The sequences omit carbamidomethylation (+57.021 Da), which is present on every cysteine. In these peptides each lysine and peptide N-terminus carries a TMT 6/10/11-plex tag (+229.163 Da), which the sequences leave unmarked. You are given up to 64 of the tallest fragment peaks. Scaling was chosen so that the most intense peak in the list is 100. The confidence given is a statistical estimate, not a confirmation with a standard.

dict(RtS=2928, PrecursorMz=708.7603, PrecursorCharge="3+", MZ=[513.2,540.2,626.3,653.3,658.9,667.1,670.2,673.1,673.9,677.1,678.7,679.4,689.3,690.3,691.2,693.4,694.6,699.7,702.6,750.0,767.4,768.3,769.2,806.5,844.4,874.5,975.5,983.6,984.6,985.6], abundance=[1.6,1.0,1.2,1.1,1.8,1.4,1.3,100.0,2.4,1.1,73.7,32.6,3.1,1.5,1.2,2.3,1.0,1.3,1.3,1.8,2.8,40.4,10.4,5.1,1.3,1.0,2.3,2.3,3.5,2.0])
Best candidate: FYIDPYKLLPLQR
Conf.: near certain
Next best: none
Mods: only the fixed ones | Matched intensity: 44% | Cleavages seen: 4 of 12 | Precursor neutral mass: 2123.259 Da | Order not fixed by the main ion series: F1-D4, P5-K7, P10-Q12
Ion assignments: y9++ = 678.7; b7++ = 693.4; b4 = 768.3; b4 isotope = 769.2; b9++ = 806.5; b12++ = 975.5

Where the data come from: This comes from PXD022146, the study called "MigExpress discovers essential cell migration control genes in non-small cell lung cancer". The sample was taken from Homo sapiens. Protein digestion was performed with trypsin. The instrument was Orbitrap Fusion Lumos, and the fragmentation method was CID. MS2 resolution: low (0.5 m/z tolerance).